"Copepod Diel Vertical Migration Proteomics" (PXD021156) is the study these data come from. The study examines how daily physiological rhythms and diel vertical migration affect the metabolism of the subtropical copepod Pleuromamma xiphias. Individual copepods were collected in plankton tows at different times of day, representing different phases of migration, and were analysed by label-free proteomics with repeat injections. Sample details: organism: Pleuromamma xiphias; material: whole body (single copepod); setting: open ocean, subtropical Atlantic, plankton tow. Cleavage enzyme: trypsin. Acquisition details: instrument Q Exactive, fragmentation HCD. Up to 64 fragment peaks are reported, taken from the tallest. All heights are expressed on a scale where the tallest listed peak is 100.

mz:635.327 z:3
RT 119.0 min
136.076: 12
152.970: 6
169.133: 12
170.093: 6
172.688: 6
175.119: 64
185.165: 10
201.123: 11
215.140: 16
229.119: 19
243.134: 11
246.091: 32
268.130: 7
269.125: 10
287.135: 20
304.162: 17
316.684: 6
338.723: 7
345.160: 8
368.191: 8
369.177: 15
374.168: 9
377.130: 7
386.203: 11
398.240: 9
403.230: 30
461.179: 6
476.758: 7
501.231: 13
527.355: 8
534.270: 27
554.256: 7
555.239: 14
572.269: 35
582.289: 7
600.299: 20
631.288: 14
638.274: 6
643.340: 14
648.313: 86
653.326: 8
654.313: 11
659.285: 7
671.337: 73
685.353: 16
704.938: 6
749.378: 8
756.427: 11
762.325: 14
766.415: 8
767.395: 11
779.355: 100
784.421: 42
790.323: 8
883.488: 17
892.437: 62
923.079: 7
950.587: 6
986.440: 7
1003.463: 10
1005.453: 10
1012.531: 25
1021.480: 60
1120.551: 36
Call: VPTSTNALVELMNMVER, very high
Modified residues: none | Matched intensity: 82% | Bond coverage: 11 of 16 | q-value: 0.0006 | Residues whose order the peaks leave open: V1-N6
Peaks accounted for: 169.133 (a2), 175.119 (y1), 201.123 (internal-VE-CO), 215.140 (internal-EL-CO), 229.119 (internal-VE), 243.134 (internal-EL), 246.091 (internal-MN), 287.135 (y2-NH3), 304.162 (y2), 345.160 (internal-NMV), 374.168 (internal-STNA), 377.130 (internal-MNM), 386.203 (y3-NH3), 398.240 (internal-NALV), 403.230 (y3), 501.231 (internal-PTSTN), 534.270 (y4), 572.269 (internal-PTSTNA), 582.289 (b6-H2O), 600.299 (b6), 631.288 (y5-NH3), 643.340 (a7), 648.313 (y5), 653.326 (b7-H2O), 654.313 (b7-NH3), 671.337 (b7), 756.427 (a8), 762.325 (y6-NH3), 766.415 (b8-H2O), 767.395 (b8-NH3), 779.355 (y6), 784.421 (b8), 883.488 (b9), 892.437 (y7), 1003.463 (y8-H2O), 1012.531 (b10), 1021.480 (y8), 1120.551 (y9)